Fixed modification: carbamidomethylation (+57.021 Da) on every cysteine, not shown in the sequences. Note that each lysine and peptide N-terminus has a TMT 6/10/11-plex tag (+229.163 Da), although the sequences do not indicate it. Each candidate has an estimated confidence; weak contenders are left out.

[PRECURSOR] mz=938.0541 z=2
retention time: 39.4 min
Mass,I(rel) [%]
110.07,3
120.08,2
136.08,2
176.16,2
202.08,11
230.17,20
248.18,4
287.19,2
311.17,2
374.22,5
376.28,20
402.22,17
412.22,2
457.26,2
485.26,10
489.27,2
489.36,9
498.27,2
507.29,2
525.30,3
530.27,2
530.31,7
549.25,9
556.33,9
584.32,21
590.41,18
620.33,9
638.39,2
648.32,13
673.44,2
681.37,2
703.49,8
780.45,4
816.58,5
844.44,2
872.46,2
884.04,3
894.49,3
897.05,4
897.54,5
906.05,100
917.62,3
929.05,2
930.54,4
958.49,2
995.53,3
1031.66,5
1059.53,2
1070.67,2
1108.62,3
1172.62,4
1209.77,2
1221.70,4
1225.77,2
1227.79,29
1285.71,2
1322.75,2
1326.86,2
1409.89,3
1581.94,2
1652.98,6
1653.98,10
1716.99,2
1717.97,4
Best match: GDM(+15.99)VPVNTLITLK
Certainty: very strong
Could also be: none in contention
Calculated mass: 1874.0953 Da
Mass error: -0.9 ppm
Intensity explained: 79%
Backbone bonds with an ion: 11 of 12
Precursor neutral mass: 1874.094 Da
Order taken from the database: P5-V6
Ions assigned: 230.17 [tag ion]; 287.19 [b_1]; 311.17 [PVN internal]; 374.22 [a_2]; 376.28 [y_1]; 402.22 [b_2]; 412.22 [PVNT internal]; 485.26 [b_3-CH4SO]; 489.36 [y_2]; 525.30 [PVNTL internal]; 549.25 [b_3]; 584.32 [b_4-CH4SO]; 590.41 [y_3]; 620.33 [a_4]; 638.39 [PVNTLI internal]; 648.32 [b_4]; 681.37 [b_5-CH4SO]; 703.49 [y_4]; 780.45 [b_6-CH4SO]; 816.58 [y_5]; 844.44 [b_6]; 894.49 [b_7-CH4SO]; 906.05 [p-CH4SO²⁺]; 917.62 [y_6]; 929.05 [p-H2O²⁺]; 958.49 [b_7]; 995.53 [b_8-CH4SO]; 1031.66 [y_7]; 1059.53 [b_8]; 1108.62 [b_9-CH4SO]; 1172.62 [b_9]; 1209.77 [y_9-H2O]; 1221.70 [b_10-CH4SO]; 1227.79 [y_9]; 1285.71 [b_10]; 1322.75 [b_11-CH4SO]; 1326.86 [y_10]; 1409.89 [y_11-CH4SO]

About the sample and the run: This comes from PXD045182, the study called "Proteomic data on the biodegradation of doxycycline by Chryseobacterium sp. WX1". The sample derives from Chryseobacterium sp. P567. Conditions of this sample: strain: WX1; material: cells; time: 24 h; medium: doxycycline degradation medium. The digesting enzyme was trypsin. Which instrument and fragmentation? Orbitrap Exploris 480 and HCD.